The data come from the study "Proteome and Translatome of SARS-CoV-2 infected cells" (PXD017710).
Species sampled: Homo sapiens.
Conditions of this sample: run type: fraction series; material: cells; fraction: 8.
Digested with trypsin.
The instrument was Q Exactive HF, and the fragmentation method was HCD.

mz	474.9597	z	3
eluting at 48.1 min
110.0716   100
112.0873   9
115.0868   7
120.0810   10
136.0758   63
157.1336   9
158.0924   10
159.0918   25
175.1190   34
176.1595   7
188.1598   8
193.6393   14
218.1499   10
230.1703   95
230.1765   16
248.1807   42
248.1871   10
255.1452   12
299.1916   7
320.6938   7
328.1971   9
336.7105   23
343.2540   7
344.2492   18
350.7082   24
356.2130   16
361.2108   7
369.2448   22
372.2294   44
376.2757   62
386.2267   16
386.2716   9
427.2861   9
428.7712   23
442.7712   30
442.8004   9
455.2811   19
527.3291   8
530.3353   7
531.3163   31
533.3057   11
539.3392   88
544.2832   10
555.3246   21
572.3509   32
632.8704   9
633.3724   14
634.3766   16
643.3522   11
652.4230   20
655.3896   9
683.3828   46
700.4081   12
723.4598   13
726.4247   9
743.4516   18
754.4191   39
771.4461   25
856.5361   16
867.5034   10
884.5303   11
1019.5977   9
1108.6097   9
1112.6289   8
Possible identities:
  (+229.16)-RWQAIYK(+229.16): 0.99
Modified residues: a TMT 6/10/11-plex tag on the N-terminus and a TMT 6/10/11-plex tag on K7
Calculated mass: 1421.8549 Da
Error: +1.7 ppm
Source protein: Calpain small subunit 1 (CAPNS1, P04632)
Protein positions: 173-179
Organism: Homo sapiens
Observed mass: 1421.857 Da
Order taken from the database: none
Ions assigned: 230.1703 intact tag | 539.3392 y2 | 136.0758 imm Y | 376.2757 y1 | 683.3828 b3-NH3 | 754.4191 b4-NH3 | 572.3509 b2 | 442.7712 b5^2 | 159.0918 imm W | 771.4461 b4 | 350.7082 b3^2 | 555.3246 b2-NH3 | 652.4230 y3 | 743.4516 a4 | 386.2267 b4^2 | 856.5361 a5 | 193.6393 b1^2 | 723.4598 y4 | 700.4081 b3 | 884.5303 b5 | 867.5034 b5-NH3 | 386.2716 b1 | 112.0873 imm R-NH3